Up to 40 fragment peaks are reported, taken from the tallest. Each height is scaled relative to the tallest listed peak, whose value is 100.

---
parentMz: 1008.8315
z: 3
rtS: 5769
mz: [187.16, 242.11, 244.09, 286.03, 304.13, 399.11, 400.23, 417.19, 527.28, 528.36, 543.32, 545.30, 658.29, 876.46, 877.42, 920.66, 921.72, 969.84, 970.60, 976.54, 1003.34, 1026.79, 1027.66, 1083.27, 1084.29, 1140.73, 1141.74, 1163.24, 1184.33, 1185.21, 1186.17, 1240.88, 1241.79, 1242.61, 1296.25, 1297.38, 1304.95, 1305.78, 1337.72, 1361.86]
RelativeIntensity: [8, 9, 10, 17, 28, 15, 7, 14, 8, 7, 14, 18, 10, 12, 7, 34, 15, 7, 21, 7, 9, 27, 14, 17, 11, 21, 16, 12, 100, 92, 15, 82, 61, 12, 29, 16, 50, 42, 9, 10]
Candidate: SDTLQISDLLVSESREEFVETCPGELK (90%)
PTMs: none
Calculated mass: 3023.4645 Da
Precursor error: +2.7 ppm
Intensity explained: 54%
Bond coverage: 11 of 26
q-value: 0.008
From protein: Microtubule-associated protein 2 (Map2, P20357)
Residues: 1258-1284
Observed mass: 3023.473 Da
Stretches of unproven order: S1-T3, S12-V19, E20-C22, P23-K27
Ion assignments: 242.11 y2-H2O | 286.03 b3-H2O | 304.13 b3 | 399.11 b4-H2O | 417.19 b4 | 527.28 b5-H2O | 543.32 y5 | 545.30 b5 | 658.29 b6 | 876.46 y8 | 877.42 y8 isotope | 920.66 y16++ | 969.84 y17++ | 1026.79 y18++ | 1083.27 y19++ | 1140.73 y20++ | 1184.33 y21++ | 1240.88 y22++ | 1304.95 y23++

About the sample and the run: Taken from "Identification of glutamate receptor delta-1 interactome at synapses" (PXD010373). Species of origin: Mus musculus. Recorded for this sample: strain: Swiss; material: brain synaptic membrane fraction; time: postnatal day 15; extract: immunoprecipitation, on-bead tryptic digest. Protease used: trypsin. Which instrument and fragmentation? Orbitrap Fusion Lumos and HCD. Fragment masses are of low resolution, good to about 0.5 m/z.